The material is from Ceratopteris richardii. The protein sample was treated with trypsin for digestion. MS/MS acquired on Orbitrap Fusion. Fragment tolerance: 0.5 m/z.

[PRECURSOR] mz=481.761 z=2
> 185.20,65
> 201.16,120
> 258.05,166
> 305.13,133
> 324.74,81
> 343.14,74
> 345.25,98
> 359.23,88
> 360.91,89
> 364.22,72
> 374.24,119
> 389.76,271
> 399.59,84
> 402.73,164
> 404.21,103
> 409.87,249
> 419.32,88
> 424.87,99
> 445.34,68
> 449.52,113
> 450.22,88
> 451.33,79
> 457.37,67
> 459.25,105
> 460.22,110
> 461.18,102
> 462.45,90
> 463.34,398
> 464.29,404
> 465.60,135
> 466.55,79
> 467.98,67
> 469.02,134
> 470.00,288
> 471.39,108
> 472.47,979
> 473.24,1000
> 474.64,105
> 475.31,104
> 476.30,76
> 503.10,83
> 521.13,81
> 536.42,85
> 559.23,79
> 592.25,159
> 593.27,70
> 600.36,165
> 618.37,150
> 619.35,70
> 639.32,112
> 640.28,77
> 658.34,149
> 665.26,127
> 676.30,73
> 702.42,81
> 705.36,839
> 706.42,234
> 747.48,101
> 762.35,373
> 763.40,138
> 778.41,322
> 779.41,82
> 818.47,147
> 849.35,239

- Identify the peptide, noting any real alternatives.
  * SGLSDVVASK: 99%

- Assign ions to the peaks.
  472.47 is p-H2O²⁺, 705.36 is y7, 409.87 is y8²⁺, 706.42 is y7 isotope, 258.05 is b3, 600.36 is y6-H2O, 618.37 is y6, 658.34 is b7, 818.47 is y8, 305.13 is y3, 460.22 is b5, 404.21 is y4, 345.25 is b4, 559.23 is b6, 619.35 is y6 isotope